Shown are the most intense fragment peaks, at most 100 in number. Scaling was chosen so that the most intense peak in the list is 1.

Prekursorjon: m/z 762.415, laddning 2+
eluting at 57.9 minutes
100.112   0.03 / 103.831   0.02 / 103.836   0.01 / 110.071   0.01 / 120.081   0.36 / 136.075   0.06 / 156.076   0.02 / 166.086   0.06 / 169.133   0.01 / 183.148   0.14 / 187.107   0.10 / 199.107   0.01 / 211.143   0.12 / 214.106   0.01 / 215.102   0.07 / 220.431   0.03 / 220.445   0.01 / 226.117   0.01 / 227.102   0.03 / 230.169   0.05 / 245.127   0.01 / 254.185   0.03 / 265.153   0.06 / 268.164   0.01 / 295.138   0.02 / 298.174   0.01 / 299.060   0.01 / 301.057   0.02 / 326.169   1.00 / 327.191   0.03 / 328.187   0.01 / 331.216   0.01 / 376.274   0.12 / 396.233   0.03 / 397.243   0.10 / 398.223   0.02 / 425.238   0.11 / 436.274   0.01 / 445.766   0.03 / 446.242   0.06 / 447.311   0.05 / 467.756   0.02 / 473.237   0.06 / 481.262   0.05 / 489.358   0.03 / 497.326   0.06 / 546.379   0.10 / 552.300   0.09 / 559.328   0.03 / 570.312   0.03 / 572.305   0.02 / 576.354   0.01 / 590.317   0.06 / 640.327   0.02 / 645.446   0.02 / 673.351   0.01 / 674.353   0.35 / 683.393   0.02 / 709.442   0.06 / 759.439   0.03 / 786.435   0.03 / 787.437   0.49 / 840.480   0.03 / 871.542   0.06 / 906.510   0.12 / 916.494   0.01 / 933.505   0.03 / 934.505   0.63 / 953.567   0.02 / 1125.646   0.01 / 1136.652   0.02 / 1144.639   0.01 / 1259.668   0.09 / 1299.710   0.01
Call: (tmt)-TDLDLFPLDVF (high, 99%)
Molecular formula: C70[13C]4H111N12[15N]O21
Theoretical neutral mass: 1522.8122 Da
Intensity explained: 73%
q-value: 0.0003
Neutral mass: 1522.815 Da
Peak annotations: 120.081 -> imm(F); 166.086 -> y1; 183.148 -> int(PL-CO); 187.107 -> int(DV-CO); 211.143 -> int(PL); 215.102 -> int(DV); 230.169 -> tag ion; 245.127 -> int(FP); 265.153 -> y2; 326.169 -> int(PLD); 328.187 -> int(LDV); 331.216 -> b1; 425.238 -> int(PLDV); 446.242 -> b2; 473.237 -> int(DLFP); 559.328 -> b3; 572.305 -> y5-H2O; 590.317 -> y5; 674.353 -> b4; 759.439 -> a5; 787.437 -> b5; 906.510 -> a6; 916.494 -> b6-H2O; 934.505 -> b6; 1144.639 -> b8; 1259.668 -> b9

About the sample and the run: organism=Oceanidesulfovibrio marinus. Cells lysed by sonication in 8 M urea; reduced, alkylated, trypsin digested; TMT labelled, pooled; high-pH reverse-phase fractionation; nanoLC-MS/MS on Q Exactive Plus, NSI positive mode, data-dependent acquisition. Digestion enzyme: trypsin. Precursors were fragmented using HCD; instrument: Q Exactive Plus.